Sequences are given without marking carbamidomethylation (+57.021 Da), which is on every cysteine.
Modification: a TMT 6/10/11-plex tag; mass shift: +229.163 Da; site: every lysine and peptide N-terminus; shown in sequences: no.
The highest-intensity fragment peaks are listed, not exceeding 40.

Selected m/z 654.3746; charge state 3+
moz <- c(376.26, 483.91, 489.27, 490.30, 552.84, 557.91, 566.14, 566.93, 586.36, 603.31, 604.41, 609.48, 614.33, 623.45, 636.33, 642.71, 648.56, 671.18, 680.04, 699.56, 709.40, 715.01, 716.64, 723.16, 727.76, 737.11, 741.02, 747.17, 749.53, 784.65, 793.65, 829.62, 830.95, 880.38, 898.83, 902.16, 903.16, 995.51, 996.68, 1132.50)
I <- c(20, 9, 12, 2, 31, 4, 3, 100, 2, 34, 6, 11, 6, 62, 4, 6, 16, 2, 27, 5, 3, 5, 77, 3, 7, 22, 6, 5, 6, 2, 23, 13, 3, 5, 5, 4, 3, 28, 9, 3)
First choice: CFVLMDHILNLK (almost certain, 99%)
Molecular formula: C84[13C]8H151N19[15N]2O21S2
Precursor mass error: -1.2 ppm
Bonds covered: 9 of 11
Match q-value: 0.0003
Taxon: Homo sapiens
Observed mass: 1960.102 Da
Annotated peaks: b7++ at 566.93, y4 at 716.64, b8++ at 623.45, y3 at 603.31, b6 at 995.51, b9++ at 680.04, b11++ at 793.65, b10++ at 737.11, y1 at 376.26, precursor-H2O+++ at 648.56, y5 at 829.62, y2 at 489.27, b6 M+1 at 996.68, y6++ at 483.91, y3 M+1 at 604.41, b4 at 749.53, b8-H2O++ at 614.33, b5 at 880.38, y4-NH3 at 699.56, b3 at 636.33, b7-H2O++ at 557.91, b7 at 1132.50, y3-NH3 at 586.36, y2 M+1 at 490.30

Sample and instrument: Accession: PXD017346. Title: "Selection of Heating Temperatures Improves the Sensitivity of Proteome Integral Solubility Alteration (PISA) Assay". The sample is from Homo sapiens. Conditions of this sample: material: cell line lysate. Digest: trypsin. Acquisition: CID on Orbitrap Fusion. The fragment scans are low resolution (about ±0.5 m/z).